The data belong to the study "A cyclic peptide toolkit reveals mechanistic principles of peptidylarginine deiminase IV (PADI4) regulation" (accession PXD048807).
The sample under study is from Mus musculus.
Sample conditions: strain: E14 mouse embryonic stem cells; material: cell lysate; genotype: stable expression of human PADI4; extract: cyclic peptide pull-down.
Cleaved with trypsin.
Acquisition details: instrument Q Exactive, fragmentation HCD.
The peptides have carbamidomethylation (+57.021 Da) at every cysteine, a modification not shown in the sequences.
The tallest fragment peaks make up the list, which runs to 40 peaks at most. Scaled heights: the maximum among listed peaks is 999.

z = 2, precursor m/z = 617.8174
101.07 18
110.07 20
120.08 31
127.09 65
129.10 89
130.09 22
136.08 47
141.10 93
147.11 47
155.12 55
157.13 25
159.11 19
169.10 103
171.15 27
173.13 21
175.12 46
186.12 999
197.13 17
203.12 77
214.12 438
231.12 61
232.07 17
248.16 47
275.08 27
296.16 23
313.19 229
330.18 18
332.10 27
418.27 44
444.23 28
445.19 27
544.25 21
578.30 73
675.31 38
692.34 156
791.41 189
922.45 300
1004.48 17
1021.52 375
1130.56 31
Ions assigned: 147.11 -> y(1), 248.16 -> y(2), 418.27 -> y(4), 578.30 -> y(5), 692.34 -> y(6), 791.41 -> y(7), 922.45 -> y(8), 1021.52 -> y(9), 214.12 -> b(2), 313.19 -> b(3), 444.23 -> b(4), 129.10 -> y(1)-H2O, 130.09 -> y(1)-NH3, 1004.48 -> y(9)-NH3, 296.16 -> b(3)-NH3, 186.12 -> a(2), 203.12 -> VM-CO internal, 231.12 -> VM internal, 275.08 -> NC internal, 332.10 -> NCG internal, 445.19 -> NCGL internal
Putative peptide: NVVMVNCGLTK (firm)
Mods: only the fixed ones | Monoisotopic mass: 1233.6210 Da | Error: -0.6 ppm | Protein: G2/mitotic-specific cyclin-B1 (Ccnb1, P24860) | Species: Mus musculus | Order not fixed by the main ion series: N1-V2, G8-L9